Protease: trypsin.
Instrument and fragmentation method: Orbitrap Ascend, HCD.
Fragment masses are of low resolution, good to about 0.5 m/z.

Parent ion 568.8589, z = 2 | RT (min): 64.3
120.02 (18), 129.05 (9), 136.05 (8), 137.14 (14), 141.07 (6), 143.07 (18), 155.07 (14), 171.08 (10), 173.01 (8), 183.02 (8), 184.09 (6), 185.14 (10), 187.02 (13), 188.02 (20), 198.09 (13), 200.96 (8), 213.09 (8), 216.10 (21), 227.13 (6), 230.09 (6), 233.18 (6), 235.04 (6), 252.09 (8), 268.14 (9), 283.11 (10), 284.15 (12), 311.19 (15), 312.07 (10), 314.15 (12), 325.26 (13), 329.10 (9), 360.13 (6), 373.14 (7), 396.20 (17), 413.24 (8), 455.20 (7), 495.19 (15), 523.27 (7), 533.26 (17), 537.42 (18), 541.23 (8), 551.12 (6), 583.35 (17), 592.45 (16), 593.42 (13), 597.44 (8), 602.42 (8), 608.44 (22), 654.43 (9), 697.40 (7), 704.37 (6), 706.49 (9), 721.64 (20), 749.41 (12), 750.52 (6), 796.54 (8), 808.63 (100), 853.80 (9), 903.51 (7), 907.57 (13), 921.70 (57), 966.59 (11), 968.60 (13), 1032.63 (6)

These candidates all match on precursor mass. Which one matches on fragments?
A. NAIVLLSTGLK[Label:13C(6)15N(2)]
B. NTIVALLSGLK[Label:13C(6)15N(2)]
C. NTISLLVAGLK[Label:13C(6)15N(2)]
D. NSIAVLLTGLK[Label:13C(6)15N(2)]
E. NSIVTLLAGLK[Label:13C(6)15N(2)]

(C)

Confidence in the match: 99%
Peak assignments: y1-H2O = 137.14, y1 = 155.07, a2 = 188.02, b2-H2O = 198.09, b2 = 216.10, y2 = 268.14, b3-H2O = 311.19, y3 = 325.26, b3 = 329.10, y4 = 396.20, y5 = 495.19, y6 = 608.44, y7-NH3 = 704.37, y7 = 721.64, y8 = 808.63, y9-H2O = 903.51, y9 = 921.70